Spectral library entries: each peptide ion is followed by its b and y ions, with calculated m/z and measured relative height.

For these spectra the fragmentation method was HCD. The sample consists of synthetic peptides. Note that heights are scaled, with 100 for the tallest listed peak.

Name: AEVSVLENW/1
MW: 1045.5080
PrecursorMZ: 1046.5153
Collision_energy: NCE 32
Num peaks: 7
201.087 100 b2
205.097 20 y1
300.155 98 b3
319.140 59 y2
387.187 80 b4
486.256 32 b5
599.340 22 b6

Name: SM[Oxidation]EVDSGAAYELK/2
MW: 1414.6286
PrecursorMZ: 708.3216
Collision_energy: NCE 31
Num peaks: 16
147.113 18 y1
235.075 90 b2
260.197 27 y2
364.117 75 b3
389.239 16 y3
463.186 17 b4
552.303 22 y4
578.213 6 b5
623.340 20 y5
694.377 7 y6
751.398 26 y7
838.430 36 y8
864.340 4 b9
953.457 100 y9
1052.526 44 y10
1181.568 63 y11

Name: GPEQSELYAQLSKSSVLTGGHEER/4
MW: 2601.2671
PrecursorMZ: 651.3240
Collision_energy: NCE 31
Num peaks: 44
155.081 70 b2
175.119 45 y1
284.124 46 b3
285.635 12 y4^2
300.151 6 y8^3
304.162 19 y2
314.146 8 y5^2
342.657 21 y6^2
393.180 38 y7^2
412.183 18 b4
433.204 17 y3
449.723 16 y8^2
542.773 6 y10^2
543.285 7 y15^3
566.964 17 y16^3
570.263 20 y4
586.289 15 y11^2
621.318 21 y17^3
627.284 21 y5
650.336 19 y12^2
659.013 11 y18^3
684.306 75 y6
693.852 30 y13^2
702.027 12 y19^3
731.038 12 y20^3
750.394 33 y14^2
785.354 100 y7
803.391 6 b15^2
814.424 38 y15^2
849.942 42 y16^2
898.438 47 y8
904.405 9 b8
909.468 8 b17^2
931.474 41 y17^2
988.016 12 y18^2
988.502 14 b19^2
997.506 13 y9
1052.537 8 y19^2
1084.538 11 y10
1085.542 9 b21^2
1096.053 7 y20^2
1171.570 23 y11
1299.665 5 y12
1386.697 10 y13

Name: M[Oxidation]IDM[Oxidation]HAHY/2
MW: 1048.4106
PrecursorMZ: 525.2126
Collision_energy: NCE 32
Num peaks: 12
182.081 20 y1
261.127 17 b2
319.140 72 y2
366.146 12 b6^2
376.154 15 b3
390.177 36 y3
395.153 13 y6^2
451.695 20 y7^2
527.236 26 y4
674.271 25 y5
731.285 14 b6
789.298 100 y6

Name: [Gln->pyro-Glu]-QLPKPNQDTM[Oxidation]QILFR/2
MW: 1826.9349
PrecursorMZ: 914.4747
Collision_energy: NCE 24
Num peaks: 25
175.119 16 y1
322.187 18 y2
435.271 19 y3
450.271 20 b4
547.324 3 b5
548.355 6 y4
661.367 5 b6
676.414 4 y5
689.843 40 y11^2
697.343 2 b12^2
753.890 3 y12^2
789.425 2 b7
802.417 100 y13^2
823.449 4 y6
904.452 26 b8
924.497 32 y7
1005.500 2 b9
1039.524 15 y8
1167.583 7 y9
1280.594 3 b11
1281.626 6 y10
1378.678 91 y11
1393.678 5 b12
1506.773 7 y12
1653.831 4 b14

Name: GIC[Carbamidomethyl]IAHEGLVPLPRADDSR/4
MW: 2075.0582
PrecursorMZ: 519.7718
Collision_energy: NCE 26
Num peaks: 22
171.113 7 b2
262.151 16 y2
331.143 4 b3
342.849 4 y9^3
375.872 1 y10^3
408.702 1 y7^2
476.239 1 b9^2
513.770 35 y9^2
515.265 3 b5
521.274 7 y14^3
544.953 8 y15^3
563.304 3 y10^2
582.648 14 y16^3
635.992 100 y17^3
648.357 6 y12^2
712.878 4 y13^2
781.408 2 y14^2
816.926 3 y15^2
838.388 2 b8
951.472 7 b9
953.484 1 y17^2
1050.540 1 b10

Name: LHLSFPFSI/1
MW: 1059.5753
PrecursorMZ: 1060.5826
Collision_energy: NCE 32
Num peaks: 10
219.134 2 y2
251.150 100 b2
364.234 61 b3
451.266 21 b4
463.255 27 y4
598.335 17 b5
610.324 10 y5
695.388 3 b6
929.488 3 b8
947.499 5 y8

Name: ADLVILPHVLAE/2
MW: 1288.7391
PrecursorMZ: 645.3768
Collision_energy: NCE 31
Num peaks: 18
148.060 8 y1
187.071 9 b2
219.098 9 y2
300.155 100 b3
399.224 39 b4
431.250 2 y4
512.308 13 b5
568.309 11 y5
625.392 2 b6
665.362 61 y6
778.446 27 y7
859.504 1 b8
891.530 37 y8
958.572 2 b9
990.598 12 y9
1071.656 3 b10
1103.682 1 y10
1142.693 1 b11

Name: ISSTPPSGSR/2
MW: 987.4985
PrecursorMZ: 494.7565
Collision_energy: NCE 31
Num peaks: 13
175.119 1 y1
201.123 28 b2
252.132 9 y5^2
288.155 1 b3
300.659 71 y6^2
351.182 3 y7^2
389.203 2 b4
406.204 2 y4
503.257 28 y5
600.310 100 y6
701.358 13 y7
788.390 48 y8
875.422 41 y9